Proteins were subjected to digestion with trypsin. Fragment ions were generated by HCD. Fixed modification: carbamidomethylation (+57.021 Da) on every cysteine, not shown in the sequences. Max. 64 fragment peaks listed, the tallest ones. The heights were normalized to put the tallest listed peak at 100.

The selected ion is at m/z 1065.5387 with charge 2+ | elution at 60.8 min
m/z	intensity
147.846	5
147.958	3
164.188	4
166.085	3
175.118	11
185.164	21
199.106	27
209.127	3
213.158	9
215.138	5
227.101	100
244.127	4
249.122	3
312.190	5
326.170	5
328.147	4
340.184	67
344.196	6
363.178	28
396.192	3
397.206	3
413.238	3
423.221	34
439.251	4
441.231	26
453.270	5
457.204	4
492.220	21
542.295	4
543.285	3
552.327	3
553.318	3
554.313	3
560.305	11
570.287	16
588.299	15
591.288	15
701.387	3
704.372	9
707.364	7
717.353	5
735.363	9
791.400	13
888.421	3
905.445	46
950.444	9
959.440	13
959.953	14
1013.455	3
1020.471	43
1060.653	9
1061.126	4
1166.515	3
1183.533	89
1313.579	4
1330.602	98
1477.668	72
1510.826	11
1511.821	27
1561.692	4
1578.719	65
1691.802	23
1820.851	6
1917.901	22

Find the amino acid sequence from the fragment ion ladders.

Charge 2+ and m/z 1065.5387 put the neutral mass of the precursor at 2129.063 Da.

y ladder, read from the C-terminal end, beginning with water plus a proton (19.018):
y1 175.118: +156.100 = R
y3 363.178: +188.060 = perhaps G + M, or S + T (order unknown)
y4 492.220: +129.042 = E
y5 591.288: +99.068 = V
y6 704.372: +113.084 = L/I
y7 791.400: +87.028 = S
y8 905.445: +114.045 = N
y9 1020.471: +115.026 = D
y10 1183.533: +163.062 = Y
y11 1330.602: +147.069 = F
y12 1477.668: +147.066 = F
y13 1578.719: +101.051 = T
y14 1691.802: +113.083 = L/I
y15 1820.851: +129.049 = E
y16 1917.901: +97.050 = P
Final y -> MH+: 212.17 = perhaps L/I + V (order unknown)

For the b series, read from the N-terminus and start from a proton (1.007):
b2 213.158: +212.151 = perhaps L/I + V (order unknown)
b4 439.251: +226.093 = perhaps E + P (order unknown)

Result: [212.151]PELTFFYDNSLVE[188.060]R, incomplete where a mass is shown. I and L are not distinguished.

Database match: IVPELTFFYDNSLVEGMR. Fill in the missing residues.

- IV: calculated 212.152, observed 212.151
- GM: calculated 188.062, observed 188.060
Total: 2129.050 Da calculated, 2129.063 Da from the precursor.

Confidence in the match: 90%
What each peak is: 175.118 is y1; 185.164 is a2; 199.106 is internal-PE-CO; 213.158 is b2; 215.138 is internal-LT; 227.101 is internal-PE; 249.122 is internal-TF; 326.170 is internal-VPE; 340.184 is internal-PEL; 363.178 is y3; 396.192 is internal-TFF; 439.251 is b4; 441.231 is internal-PELT; 492.220 is y4; 588.299 is internal-PELTF; 591.288 is y5; 704.372 is y6; 735.363 is internal-PELTFF; 791.400 is y7; 888.421 is y8-NH3; 905.445 is y8; 950.444 is y16-H2O++; 1020.471 is y9; 1166.515 is y10-NH3; 1183.533 is y10; 1313.579 is y11-NH3; 1330.602 is y11; 1477.668 is y12; 1561.692 is y13-NH3; 1578.719 is y13; 1691.802 is y14; 1820.851 is y15; 1917.901 is y16